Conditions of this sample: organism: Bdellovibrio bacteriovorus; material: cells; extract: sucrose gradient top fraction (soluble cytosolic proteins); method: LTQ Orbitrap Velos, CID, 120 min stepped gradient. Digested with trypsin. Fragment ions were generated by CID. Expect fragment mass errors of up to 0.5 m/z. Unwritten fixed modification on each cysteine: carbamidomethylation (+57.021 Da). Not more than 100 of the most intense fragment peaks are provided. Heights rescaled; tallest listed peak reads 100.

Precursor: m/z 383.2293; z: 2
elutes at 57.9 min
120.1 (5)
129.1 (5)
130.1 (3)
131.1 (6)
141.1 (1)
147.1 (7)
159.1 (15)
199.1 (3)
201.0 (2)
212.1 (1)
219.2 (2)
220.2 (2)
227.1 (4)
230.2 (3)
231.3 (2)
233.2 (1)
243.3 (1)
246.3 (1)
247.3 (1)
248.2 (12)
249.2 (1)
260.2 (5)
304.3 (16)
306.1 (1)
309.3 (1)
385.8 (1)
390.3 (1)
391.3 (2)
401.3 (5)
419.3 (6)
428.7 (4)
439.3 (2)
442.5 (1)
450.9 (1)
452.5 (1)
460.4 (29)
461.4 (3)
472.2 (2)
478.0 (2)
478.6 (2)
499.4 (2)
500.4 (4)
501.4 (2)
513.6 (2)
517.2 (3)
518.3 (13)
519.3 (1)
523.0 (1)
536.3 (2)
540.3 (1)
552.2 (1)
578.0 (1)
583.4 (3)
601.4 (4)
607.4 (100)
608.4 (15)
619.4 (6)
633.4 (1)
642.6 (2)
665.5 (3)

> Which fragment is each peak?
120.1 -> F immonium | 129.1 -> y1-H2O+ | 131.1 -> a2+ | 147.1 -> y1+ | 159.1 -> b2+ | 230.2 -> y2-H2O+ | 248.2 -> y2+ | 304.3 -> y5++ | 401.3 -> b4-H2O+ | 419.3 -> b4+ | 460.4 -> y4+ | 461.4 -> y4+ M+1 | 500.4 -> b5-H2O+ | 501.4 -> b5-H2O+ M+1 | 518.3 -> b5+ | 519.3 -> b5+ M+1 | 601.4 -> b6-H2O+ | 607.4 -> y5+ | 608.4 -> y5+ M+1 | 619.4 -> b6+

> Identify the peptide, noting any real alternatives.
* GTFLVTK (99%)

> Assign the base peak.
The ion observed at m/z 607.4 is y5+. It represents the last 5 residues (FLVTK), charge 1+.

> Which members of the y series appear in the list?
y1, y2, y4 and y5.

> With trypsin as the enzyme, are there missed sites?
Missed cleavages: none.